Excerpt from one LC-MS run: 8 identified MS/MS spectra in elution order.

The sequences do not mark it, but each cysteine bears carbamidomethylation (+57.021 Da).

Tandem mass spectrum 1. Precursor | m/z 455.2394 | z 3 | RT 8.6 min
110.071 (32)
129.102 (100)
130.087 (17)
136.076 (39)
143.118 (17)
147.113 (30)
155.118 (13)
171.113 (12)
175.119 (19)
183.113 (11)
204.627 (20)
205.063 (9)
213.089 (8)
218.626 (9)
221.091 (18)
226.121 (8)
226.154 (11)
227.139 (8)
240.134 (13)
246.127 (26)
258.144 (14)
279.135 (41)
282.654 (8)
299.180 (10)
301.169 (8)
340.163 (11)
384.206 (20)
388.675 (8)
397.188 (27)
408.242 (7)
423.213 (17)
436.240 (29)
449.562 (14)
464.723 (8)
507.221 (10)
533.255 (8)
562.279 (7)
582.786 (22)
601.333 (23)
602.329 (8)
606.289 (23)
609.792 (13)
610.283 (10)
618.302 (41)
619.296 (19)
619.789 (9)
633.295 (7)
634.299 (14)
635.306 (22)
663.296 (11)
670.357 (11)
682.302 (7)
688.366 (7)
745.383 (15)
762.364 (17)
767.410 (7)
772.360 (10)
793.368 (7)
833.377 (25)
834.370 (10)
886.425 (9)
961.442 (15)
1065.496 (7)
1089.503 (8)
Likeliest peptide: KAVEDRFDQQK [fairly confident]
Modified residues: none; Bond coverage: 4 of 10; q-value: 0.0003; Protein: Desmoplakin (DSP, E1BKT9); Location: 1136-1146; Measured neutral mass: 1362.696 Da
Peak assignments: y1 at 147.113; y8 at 1065.496; y8++ at 533.255; y9++ at 582.786; y10++ at 618.302; y1-H2O at 129.102; y1-NH3 at 130.087; y2-NH3 at 258.144; y10-NH3++ at 609.792; b2-NH3 at 183.113; precursor-NH3+++ at 449.562

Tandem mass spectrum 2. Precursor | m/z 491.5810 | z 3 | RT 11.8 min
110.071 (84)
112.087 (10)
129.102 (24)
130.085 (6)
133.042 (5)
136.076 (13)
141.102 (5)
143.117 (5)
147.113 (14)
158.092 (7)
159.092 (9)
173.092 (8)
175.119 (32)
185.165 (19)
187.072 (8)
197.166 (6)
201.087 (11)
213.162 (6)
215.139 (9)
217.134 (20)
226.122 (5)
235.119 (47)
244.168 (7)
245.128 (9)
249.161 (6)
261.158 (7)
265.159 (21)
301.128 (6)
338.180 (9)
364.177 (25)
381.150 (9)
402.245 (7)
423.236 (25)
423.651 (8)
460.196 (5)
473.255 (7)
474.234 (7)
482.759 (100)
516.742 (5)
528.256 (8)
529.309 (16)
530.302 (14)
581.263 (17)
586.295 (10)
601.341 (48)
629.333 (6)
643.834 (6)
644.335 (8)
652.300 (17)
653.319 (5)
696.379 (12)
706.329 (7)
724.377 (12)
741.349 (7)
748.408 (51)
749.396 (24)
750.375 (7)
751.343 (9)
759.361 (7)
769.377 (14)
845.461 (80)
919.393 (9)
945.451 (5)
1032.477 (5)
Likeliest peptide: ADANRPVPAGGEYR [fairly confident]
Modified residues: none; Bond coverage: 7 of 13; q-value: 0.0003; Measured neutral mass: 1471.721 Da
Peak assignments: y1 at 175.119; y2 at 338.180; y5 at 581.263; y6 at 652.300; y12++ at 643.834; b2 at 187.072; b5 at 528.256; b7 at 724.377; y1-NH3 at 158.092; a7 at 696.379; immonium R-NH3 at 112.087; immonium Y at 136.076; y12++ 13C at 644.335

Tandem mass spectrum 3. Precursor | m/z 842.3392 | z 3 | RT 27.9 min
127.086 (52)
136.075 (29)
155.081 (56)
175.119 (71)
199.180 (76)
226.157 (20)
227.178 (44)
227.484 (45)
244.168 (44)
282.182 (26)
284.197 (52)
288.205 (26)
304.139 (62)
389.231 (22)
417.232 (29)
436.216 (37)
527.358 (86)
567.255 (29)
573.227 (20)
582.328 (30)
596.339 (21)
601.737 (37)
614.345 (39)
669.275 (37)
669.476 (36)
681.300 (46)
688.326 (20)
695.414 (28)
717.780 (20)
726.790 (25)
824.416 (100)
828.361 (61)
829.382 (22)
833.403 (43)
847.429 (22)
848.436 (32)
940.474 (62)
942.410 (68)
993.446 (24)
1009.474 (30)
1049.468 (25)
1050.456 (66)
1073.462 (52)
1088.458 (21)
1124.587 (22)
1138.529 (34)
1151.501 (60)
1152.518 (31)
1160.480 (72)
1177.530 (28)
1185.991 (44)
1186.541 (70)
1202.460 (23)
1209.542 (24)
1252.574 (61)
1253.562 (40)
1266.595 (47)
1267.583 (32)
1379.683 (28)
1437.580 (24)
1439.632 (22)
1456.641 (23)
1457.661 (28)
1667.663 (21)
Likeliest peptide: GPPSHGGHMDDGGYSMNFNMSSSR [confident]
Modified residues: none; Bond coverage: 13 of 23; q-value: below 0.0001; Protein: RNA binding motif protein X-linked (RBMX, D3JUI8); Location: 121-144; Measured neutral mass: 2523.996 Da
Peak assignments: y1 at 175.119; y4 at 436.216; y5 at 567.255; y6 at 681.300; y7 at 828.361; y8 at 942.410; y9 at 1073.462; y10 at 1160.480; y13 at 1437.580; y15 at 1667.663; y22++ at 1185.991; b2 at 155.081; b12++ at 573.227; b13 at 1202.460; b13++ at 601.737; b15++ at 726.790; b15-H2O++ at 717.780; a2 at 127.086; immonium Y at 136.075

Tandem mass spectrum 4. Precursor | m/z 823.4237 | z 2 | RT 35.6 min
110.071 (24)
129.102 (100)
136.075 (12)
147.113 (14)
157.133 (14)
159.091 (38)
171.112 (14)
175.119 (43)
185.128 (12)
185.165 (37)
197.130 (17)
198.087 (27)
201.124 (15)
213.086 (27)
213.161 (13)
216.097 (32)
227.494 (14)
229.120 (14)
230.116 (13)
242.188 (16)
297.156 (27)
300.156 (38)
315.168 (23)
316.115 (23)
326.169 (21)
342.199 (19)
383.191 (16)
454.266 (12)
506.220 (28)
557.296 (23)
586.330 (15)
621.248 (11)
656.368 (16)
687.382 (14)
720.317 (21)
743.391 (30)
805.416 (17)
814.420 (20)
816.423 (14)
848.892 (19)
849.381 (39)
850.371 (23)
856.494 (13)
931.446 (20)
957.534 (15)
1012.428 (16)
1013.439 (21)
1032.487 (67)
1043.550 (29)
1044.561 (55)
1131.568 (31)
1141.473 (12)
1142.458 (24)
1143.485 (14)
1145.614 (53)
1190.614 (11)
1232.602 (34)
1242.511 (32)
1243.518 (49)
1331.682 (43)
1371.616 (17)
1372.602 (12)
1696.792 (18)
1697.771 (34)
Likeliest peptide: QSVWTSTISSHLATK [fairly confident]
Modified residues: none; Bond coverage: 9 of 14; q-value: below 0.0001; Protein: Dihydropteridine reductase (QDPR, Q3T0Z7); Location: 108-122; Measured neutral mass: 1644.833 Da
Peak assignments: y1 at 147.113; y6 at 656.368; y7 at 743.391; y8 at 856.494; y9 at 957.534; y10 at 1044.561; y11 at 1145.614; y12 at 1331.682; b2 at 216.097; b3 at 315.168; y1-H2O at 129.102; b2-H2O at 198.087; b3-H2O at 297.156; precursor-H2O++ at 814.420; immonium H at 110.071; immonium W at 159.091
Looks chimeric with: VLKEDALPDLKTEYEVDSEDR, 3+, precursor 822.07. Ions: y1 at 175.119; b2 at 213.161; y4 at 506.220; y5 at 621.248; y6 at 720.317; y10 at 1242.511

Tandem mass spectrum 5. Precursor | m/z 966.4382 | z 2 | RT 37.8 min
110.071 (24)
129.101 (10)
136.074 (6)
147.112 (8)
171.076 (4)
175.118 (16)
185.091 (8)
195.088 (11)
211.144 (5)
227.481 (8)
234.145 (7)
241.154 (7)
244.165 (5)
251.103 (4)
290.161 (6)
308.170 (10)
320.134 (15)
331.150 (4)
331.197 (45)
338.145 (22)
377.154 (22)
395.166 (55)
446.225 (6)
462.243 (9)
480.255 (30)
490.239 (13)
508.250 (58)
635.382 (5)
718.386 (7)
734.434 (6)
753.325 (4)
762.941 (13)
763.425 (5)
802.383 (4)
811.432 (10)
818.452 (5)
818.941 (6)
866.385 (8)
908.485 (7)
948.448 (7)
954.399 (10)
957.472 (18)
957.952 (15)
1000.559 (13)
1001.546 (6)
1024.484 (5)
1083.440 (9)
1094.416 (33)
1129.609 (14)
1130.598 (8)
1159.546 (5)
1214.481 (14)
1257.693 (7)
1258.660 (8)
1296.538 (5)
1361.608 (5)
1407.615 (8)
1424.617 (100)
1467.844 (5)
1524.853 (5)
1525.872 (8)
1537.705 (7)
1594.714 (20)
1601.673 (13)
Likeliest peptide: EAHGLPIMESNCFDPSK [confident]
Modified residues: only the fixed ones; Bond coverage: 12 of 16; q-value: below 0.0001; Protein: NADH dehydrogenase [ubiquinone] 1 beta subcomplex subunit 11, mitochondrial (NDUFB11, Q8HXG5); Location: 130-146; Measured neutral mass: 1930.862 Da
Peak assignments: y1 at 147.112; y2 at 234.145; y3 at 331.197; y4 at 446.225; y6 at 753.325; y8 at 954.399; y9 at 1083.440; y10 at 1214.481; y12 at 1424.617; y13 at 1537.705; y14 at 1594.714; y15++ at 866.385; b3 at 338.145; b4 at 395.166; b5 at 508.250; b7 at 718.386; b14 at 1601.673; y1-H2O at 129.101; b3-H2O at 320.134; b4-H2O at 377.154; b5-H2O at 490.239; a5 at 480.255; int(PS) at 185.091; int(HG) at 195.088; int(LP) at 211.144; int(HGL) at 308.170; immonium H at 110.071

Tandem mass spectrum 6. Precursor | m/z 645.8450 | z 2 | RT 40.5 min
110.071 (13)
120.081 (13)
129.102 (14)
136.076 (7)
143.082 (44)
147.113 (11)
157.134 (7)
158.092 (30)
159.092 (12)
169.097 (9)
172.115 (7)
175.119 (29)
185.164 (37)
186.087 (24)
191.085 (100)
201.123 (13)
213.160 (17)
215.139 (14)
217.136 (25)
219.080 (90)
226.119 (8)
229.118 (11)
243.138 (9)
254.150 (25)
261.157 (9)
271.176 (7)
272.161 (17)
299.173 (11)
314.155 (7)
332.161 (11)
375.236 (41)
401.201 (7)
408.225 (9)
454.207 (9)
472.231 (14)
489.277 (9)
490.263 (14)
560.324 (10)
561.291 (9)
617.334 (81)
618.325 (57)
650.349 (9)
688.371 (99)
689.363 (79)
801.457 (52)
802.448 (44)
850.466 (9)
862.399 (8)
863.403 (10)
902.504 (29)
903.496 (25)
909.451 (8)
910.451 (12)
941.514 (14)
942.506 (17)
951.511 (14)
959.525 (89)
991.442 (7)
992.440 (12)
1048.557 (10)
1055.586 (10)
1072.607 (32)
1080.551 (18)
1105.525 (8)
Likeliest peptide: SMLGTLAGANSLR [confident]
Modified residues: none; Bond coverage: 9 of 12; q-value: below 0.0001; Protein: Plakophilin-1 (PKP1, Q28161); Location: 709-721; Measured neutral mass: 1289.675 Da
Peak assignments: y1 at 175.119; y3 at 375.236; y4 at 489.277; y6 at 617.334; y7 at 688.371; y8 at 801.457; y9 at 902.504; y10 at 959.525; y11 at 1072.607; b2 at 219.080; b3 at 332.161; y1-NH3 at 158.092; y2-NH3 at 271.176; y10-H2O at 941.514; y10-NH3 at 942.506; y11-NH3 at 1055.586; b3-H2O at 314.155; a2 at 191.085; int(AN) at 186.087; int(SL) at 201.123; int(TL) at 215.139; int(LGT-H2O) at 254.150; int(LGT) at 272.161

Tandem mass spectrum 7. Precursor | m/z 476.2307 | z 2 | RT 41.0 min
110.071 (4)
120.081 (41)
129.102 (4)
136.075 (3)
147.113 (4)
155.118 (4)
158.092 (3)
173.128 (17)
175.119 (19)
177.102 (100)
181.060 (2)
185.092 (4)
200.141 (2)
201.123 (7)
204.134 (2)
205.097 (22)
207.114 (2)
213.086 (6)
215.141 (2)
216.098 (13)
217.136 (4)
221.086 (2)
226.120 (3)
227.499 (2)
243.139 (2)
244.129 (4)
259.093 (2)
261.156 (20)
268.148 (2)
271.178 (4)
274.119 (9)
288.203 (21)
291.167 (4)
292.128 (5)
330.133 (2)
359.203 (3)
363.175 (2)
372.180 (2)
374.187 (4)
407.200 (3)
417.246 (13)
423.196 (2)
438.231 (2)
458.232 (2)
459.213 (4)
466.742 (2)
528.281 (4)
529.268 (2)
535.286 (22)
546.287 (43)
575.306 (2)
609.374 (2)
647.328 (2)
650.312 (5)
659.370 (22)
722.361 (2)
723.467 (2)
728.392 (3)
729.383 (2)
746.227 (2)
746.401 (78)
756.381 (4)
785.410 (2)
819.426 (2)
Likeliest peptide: GFPDPFSGK [confident]
Modified residues: none; Bond coverage: 7 of 8; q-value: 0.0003; Protein: Epiplakin 1 (EPPK1, A0A3Q1LMV9); Location: 1010-1018; Measured neutral mass: 950.447 Da
Peak assignments: y1 at 147.113; y2 at 204.134; y3 at 291.167; y4 at 438.231; y5 at 535.286; y5++ at 268.148; y6 at 650.312; y7++ at 374.187; b2 at 205.097; y1-H2O at 129.102; a2 at 177.102; immonium F at 120.081
Looks chimeric with: GFSLEELR, 2+, precursor 475.75. Ions: y1 at 175.119; y2 at 288.203; b3 at 292.128; y3 at 417.246; y4 at 546.287; y5 at 659.370; y6 at 746.401

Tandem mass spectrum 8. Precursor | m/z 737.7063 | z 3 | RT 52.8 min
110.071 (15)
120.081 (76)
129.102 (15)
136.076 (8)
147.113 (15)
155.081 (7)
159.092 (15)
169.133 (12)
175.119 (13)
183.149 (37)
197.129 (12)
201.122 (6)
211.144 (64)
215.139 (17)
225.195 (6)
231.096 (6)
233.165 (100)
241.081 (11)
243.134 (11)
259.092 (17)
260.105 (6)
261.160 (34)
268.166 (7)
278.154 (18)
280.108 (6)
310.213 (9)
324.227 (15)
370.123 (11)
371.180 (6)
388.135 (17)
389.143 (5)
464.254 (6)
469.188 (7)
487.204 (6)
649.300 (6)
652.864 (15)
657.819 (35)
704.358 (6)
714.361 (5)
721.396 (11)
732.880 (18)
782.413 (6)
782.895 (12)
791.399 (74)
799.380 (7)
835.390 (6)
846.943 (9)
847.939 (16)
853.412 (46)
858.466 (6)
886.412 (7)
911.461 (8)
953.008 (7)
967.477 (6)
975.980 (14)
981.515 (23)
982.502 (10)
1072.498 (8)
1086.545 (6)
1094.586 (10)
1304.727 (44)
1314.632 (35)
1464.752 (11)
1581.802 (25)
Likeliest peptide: FLEEEVCPLLKPYESVMK [confident]
Modified residues: only the fixed ones; Bond coverage: 12 of 17; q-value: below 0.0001; Protein: Adenylosuccinate lyase (ADSL, A3KN12); Location: 466-483; Measured neutral mass: 2210.097 Da
Peak assignments: y1 at 147.113; y2 at 278.154; y4 at 464.254; y7 at 853.412; y8 at 981.515; y9 at 1094.586; y11 at 1304.727; y11++ at 652.864; y12 at 1464.752; y12++ at 732.880; y13++ at 782.413; y14++ at 846.943; y15++ at 911.461; y16++ at 975.980; b2 at 261.160; b16++ at 967.477; y1-H2O at 129.102; y7-H2O at 835.390; a2 at 233.165; int(PL-CO) at 183.149; int(PL) at 211.144; int(LE-CO) at 215.139; int(EE-CO) at 231.096; int(EE-H2O) at 241.081; int(LE) at 243.134; int(EE) at 259.092; int(VC) at 260.105; int(PLL) at 324.227; int(EEE-H2O) at 370.123; int(EEE) at 388.135; int(EEEV) at 487.204; immonium F at 120.081; immonium Y at 136.076

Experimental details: The sample was prepared from Bos taurus. Conditions of this sample: strain: Holstein; material: rumen epithelium. Protease: trypsin. The peptide ions were fragmented by HCD; the mass spectrometer was Q Exactive HF.